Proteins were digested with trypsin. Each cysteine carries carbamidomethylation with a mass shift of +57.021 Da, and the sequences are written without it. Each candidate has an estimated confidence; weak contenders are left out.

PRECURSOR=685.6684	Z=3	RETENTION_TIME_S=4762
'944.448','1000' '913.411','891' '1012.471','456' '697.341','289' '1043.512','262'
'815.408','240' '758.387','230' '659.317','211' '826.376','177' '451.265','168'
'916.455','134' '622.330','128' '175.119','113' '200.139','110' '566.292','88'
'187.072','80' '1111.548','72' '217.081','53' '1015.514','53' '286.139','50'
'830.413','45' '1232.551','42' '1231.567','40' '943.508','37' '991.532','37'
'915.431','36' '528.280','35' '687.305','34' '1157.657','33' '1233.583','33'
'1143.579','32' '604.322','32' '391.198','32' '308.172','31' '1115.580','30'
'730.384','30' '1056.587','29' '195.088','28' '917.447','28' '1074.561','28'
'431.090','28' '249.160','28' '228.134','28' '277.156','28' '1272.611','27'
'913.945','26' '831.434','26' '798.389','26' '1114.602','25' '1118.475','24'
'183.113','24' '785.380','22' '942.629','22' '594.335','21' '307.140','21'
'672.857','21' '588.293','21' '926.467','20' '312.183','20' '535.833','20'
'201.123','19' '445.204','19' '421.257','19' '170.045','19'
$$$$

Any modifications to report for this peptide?
Nope.

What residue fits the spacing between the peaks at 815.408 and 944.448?
The gap amounts to 129.040; the matching residue is glutamate (E) at residue mass 129.043.

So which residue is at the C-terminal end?
R = arginine.

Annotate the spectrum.
175.119 y1 +R | 451.265 y3 +YL | 566.292 y4 +D | 697.341 y5 +M | 826.376 y6 +E | 913.411 y7 +S | 1012.471 y8 +V | 1111.548 y9 +V | 528.280 b4 | 659.317 b5 +M | 758.387 b6 +V | 815.408 b7 +G | 944.448 b8 +E | 1043.512 b9 +V | 798.389 b7-17 | 916.455 a8 | 187.072 internal GE | 217.081 internal SE | 249.160 internal YL-28 | 277.156 internal YL | 286.139 internal VGE

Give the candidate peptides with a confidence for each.
  RIEEMVGEVVSEMDYLR: near certain, 99%
Likely also present: HGLLNSYEPFIHVIDSMVNQHCK, charge 4, m/z 685.34; its peaks: 195.088 b2 | 307.140 y2 | 308.172 b3 | 421.257 b4 | 622.330 b6 | 1118.475 y9